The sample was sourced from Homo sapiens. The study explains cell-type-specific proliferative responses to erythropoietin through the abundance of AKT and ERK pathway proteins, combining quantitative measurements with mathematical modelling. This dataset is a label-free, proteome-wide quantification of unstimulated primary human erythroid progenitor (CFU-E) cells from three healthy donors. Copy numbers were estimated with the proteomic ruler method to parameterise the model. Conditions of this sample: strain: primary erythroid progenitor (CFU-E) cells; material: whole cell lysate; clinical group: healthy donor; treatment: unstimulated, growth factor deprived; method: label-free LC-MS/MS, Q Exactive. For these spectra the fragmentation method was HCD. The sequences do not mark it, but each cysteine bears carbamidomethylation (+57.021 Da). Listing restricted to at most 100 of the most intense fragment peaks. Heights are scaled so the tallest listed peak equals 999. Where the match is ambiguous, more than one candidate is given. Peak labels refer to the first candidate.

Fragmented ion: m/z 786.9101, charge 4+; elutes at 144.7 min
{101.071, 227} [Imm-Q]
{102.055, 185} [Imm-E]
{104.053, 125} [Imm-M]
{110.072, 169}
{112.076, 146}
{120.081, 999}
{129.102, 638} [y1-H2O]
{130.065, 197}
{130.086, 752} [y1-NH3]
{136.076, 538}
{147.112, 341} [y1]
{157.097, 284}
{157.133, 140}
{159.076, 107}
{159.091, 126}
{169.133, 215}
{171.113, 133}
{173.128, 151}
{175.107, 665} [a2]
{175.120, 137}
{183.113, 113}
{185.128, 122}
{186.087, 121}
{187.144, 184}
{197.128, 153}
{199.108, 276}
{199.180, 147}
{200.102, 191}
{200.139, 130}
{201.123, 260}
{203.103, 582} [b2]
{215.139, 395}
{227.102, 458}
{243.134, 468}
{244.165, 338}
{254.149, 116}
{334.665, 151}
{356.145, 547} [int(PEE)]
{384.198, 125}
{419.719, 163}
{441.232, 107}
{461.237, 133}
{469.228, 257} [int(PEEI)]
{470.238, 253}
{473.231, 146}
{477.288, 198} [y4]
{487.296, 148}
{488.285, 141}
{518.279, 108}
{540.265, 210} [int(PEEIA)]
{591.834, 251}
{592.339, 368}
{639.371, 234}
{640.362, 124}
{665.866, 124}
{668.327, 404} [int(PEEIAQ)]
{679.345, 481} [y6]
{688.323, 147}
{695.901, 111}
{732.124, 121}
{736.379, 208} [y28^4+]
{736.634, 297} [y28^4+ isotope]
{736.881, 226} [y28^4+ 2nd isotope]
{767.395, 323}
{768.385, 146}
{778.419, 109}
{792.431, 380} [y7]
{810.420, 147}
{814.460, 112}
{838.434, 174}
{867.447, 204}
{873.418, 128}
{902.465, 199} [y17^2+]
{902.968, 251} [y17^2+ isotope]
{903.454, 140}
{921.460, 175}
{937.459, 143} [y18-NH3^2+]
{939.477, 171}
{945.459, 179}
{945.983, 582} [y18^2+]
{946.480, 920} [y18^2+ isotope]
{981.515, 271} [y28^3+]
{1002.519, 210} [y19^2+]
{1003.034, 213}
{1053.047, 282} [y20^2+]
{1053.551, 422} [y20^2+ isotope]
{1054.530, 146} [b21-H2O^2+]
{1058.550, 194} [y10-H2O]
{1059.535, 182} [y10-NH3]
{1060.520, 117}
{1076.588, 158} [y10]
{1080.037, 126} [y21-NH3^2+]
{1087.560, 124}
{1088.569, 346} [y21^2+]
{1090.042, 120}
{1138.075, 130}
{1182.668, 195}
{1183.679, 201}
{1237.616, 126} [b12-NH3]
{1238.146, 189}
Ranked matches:
1. TTPEEIAQVATISANGDKEIGNIISDAMKK: 0.90
Chemical formula: C133H226N36O49S; Intensity explained: 46%; Bonds covered: 11 of 29; Protein: 60 kDa heat shock protein, mitochondrial (HSPD1, P10809); Protein positions: 163-192; Precursor neutral mass: 3143.611 Da